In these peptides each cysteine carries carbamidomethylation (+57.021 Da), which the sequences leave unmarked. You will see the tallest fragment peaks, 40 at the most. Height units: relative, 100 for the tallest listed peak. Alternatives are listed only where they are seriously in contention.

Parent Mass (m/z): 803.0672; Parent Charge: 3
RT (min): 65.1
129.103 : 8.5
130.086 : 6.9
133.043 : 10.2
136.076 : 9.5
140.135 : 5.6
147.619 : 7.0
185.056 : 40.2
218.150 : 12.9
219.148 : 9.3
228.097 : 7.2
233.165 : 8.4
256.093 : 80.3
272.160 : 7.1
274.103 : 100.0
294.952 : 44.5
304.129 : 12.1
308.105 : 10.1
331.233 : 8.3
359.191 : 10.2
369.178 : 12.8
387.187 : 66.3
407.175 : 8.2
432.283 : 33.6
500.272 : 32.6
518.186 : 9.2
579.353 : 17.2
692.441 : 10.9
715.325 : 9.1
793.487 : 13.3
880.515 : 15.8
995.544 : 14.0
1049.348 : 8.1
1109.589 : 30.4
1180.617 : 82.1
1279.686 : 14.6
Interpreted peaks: y2 +AK 218.15, y3 +L 331.23, y4 +T 432.28, y5 +F 579.35, y6 +L 692.44, y7 +T 793.49, y8 +S 880.52, y9 +D 995.54, y10 +N 1109.59, y11 +A 1180.62, y12 +V 1279.69, b3 +DSA 274.10, b4 +L 387.19, b5 +L 500.27, y1-H2O 129.10, y1-NH3 130.09, b2-H2O 185.06, b3-H2O 256.09, b4-H2O 369.18, a4 359.19, int(SAL) 272.16, int(CF) 308.11, int(CFV) 407.18, imm. C(cam) 133.04
Sequence: DSALLFSSCFVANDSTLFTLAK
Confidence: 0.99
Could also be: none close
PTMs: only the fixed ones; Theoretical neutral mass: 2406.1777 Da; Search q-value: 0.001; Source protein: 5-aminolevulinate synthase, erythroid-specific, mitochondrial (ALAS2, P22557); Residues: 250-271; Protein's organism: Homo sapiens; Precursor neutral mass: 2406.180 Da

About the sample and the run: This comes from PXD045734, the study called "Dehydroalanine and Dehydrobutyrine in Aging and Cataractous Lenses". Sample from Homo sapiens. Recorded for this sample: material: lens fiber cells; extract: urea-insoluble fraction; lens region: outer nucleus. Protein cleavage by trypsin. The instrument was Q Exactive, and the fragmentation method was HCD.